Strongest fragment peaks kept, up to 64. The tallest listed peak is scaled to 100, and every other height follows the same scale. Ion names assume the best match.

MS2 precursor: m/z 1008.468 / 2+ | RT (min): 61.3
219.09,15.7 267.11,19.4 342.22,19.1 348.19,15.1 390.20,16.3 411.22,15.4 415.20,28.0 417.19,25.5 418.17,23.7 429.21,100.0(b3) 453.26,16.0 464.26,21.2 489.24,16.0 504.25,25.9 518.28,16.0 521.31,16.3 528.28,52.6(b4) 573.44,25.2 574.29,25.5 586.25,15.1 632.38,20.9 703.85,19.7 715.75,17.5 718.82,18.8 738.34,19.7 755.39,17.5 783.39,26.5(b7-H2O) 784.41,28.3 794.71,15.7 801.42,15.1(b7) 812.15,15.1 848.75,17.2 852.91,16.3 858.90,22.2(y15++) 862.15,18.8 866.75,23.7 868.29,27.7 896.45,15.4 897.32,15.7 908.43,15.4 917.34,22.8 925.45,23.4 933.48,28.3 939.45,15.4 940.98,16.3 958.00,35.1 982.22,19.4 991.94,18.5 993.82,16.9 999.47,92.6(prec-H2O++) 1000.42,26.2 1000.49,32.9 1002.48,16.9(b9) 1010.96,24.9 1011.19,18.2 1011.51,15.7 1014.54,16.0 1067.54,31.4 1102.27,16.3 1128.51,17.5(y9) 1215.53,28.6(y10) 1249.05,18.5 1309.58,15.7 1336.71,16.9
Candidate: WLEVSSVSNFDTYQANR [0.90]
Modified residues: none
Calculated mass: 2014.9385 Da
Backbone bonds with an ion: 6 of 16
Observed mass: 2014.921 Da
Residues whose order the peaks leave open: W1-L2, S5-V7, F10-R17

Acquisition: Digestion of the proteins employed trypsin. Data acquired on timsTOF Pro.